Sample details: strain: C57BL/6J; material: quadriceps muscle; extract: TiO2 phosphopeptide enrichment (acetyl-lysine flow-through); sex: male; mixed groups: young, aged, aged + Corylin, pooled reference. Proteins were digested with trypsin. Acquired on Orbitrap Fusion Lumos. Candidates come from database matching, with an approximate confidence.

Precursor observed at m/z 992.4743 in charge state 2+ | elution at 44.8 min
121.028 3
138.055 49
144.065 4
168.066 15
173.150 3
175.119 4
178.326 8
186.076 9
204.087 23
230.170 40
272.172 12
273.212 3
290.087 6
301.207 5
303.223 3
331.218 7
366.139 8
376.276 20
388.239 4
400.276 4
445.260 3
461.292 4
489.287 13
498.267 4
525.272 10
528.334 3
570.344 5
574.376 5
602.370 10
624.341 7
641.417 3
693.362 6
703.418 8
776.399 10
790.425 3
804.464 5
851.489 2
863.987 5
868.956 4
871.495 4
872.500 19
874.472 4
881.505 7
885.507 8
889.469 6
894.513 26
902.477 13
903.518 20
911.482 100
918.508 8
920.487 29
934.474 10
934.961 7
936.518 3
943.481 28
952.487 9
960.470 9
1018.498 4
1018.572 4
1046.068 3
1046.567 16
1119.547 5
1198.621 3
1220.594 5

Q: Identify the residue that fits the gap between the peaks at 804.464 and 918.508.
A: The gap comes to 114.044. The residue that fits is asparagine (N), residue mass 114.043.

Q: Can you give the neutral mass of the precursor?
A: Multiplying (m/z − 1.00728) by 2 gives a neutral mass of 1982.934 Da.

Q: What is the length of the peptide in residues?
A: Peptide length = 13 residues.

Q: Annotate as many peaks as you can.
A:
230.170 tag ion
303.223 a1+
331.218 b1+
376.276 y1+
388.239 b2+
461.292 a3+
489.287 b3+
525.272 y2+
574.376 a4+
602.370 b4+
624.341 y3+
693.362 y4-H3PO4+
703.418 b5+
804.464 b6+
918.508 b7+
943.481 precursor-H3PO4++
960.470 precursor-CH4SO++
1018.572 a8+
1046.567 b8+

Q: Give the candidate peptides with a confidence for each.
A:
1. [TMT6plex]-TGTLTTNQM[Oxidation]S[Phospho]VC[Methylthio]K[TMT6plex] (prob. 99%)

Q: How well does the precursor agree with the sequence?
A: The theoretical m/z is 992.4714, which gives an error of +2.9 ppm.

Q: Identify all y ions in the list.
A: y1, y2 and y3.

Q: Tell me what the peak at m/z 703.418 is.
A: The m/z 703.418 peak is b5+, meaning the first 5 residues (TGTLT), charge 1+.

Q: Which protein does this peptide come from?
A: Sarcoplasmic/endoplasmic reticulum calcium ATPase 1 (Atp2a1, Q8R429), residues 353 to 365.